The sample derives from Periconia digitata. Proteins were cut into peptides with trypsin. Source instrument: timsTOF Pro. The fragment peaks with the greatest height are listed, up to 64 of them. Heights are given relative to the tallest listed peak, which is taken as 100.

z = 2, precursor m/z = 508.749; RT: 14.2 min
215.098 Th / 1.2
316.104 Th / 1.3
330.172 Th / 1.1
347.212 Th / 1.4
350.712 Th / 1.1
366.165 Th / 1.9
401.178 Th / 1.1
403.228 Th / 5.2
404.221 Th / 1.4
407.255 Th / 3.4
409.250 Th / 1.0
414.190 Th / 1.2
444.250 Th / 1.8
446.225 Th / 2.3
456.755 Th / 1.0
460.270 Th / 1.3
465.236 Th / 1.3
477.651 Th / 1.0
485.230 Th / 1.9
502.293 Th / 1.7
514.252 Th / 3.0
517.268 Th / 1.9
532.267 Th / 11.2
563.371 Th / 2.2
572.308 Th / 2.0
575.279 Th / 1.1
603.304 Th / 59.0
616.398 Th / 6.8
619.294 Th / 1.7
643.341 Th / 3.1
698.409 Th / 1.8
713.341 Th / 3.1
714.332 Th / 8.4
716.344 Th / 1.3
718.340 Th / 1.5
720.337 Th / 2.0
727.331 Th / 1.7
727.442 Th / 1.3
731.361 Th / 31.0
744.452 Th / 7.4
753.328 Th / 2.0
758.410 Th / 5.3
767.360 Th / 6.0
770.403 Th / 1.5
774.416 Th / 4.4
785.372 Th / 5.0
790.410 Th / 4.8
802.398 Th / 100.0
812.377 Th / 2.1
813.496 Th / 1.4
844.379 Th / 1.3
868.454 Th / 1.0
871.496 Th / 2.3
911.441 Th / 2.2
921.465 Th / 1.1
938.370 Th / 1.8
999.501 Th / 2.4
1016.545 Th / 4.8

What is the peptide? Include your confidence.
  DVAQAELDR (99%)

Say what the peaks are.
y3 +LDR = 403.228 | y4 +E = 532.267 | y5 +A = 603.304 | y6 +Q = 731.361 | y7 +A = 802.398 | b2 +DV = 215.098 | b4 +AQ = 414.190 | b5 +A = 485.230 | y4-H2O = 514.252 | y6-NH3 = 714.332 | y7-NH3 = 785.372

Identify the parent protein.
Dynamin-type G domain-containing protein (PDIGIT_LOCUS5686, A0A9W4XIA1), residues 561 to 569.